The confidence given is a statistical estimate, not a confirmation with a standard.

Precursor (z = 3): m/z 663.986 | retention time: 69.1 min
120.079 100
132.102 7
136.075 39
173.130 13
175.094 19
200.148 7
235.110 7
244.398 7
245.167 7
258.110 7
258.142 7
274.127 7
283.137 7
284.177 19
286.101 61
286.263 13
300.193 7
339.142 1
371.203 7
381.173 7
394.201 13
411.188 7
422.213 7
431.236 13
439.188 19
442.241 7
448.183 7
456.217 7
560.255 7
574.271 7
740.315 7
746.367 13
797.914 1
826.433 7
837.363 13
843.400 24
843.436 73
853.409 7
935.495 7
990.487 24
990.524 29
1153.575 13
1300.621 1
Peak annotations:
m/z 284.177: y2
m/z 431.236: y3
m/z 746.367: y6
m/z 843.436: y7
m/z 422.213: y7^2
m/z 990.487: y8
m/z 1153.575: y9
m/z 1300.621: y10
m/z 286.101: b2
m/z 456.217: b4
m/z 837.363: b7
m/z 826.433: y7-NH3
m/z 381.173: b3-H2O
m/z 439.188: b4-NH3
m/z 258.110: a2
m/z 371.203: a3
m/z 235.110: int SF
m/z 258.142: int IGS
m/z 120.079: immonium F
m/z 136.075: immonium Y
Proposed peptide: [Acetyl]-DQIGSFFYFPSLDFHK [85%]; or another sequence or form [15%]
Modified residues: acetylation on the N-terminus
Monoisotopic mass: 1988.9309 Da
Explained intensity: 67%
Cleavages seen: 9 of 15
Neutral mass: 1988.936 Da
Order taken from the database: D1-Q2, I3-G4, S5-F6, S11-D13, H15-K16

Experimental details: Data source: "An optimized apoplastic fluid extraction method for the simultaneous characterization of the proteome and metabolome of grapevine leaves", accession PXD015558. The analysed material came from Vitis vinifera. Sample conditions: material: leaf apoplastic fluid; extract: apoplastic proteins, methanol/ammonium acetate precipitated, in-gel trypsin digest. The peptides result from digestion with trypsin. The peptides were measured on TripleTOF 6600.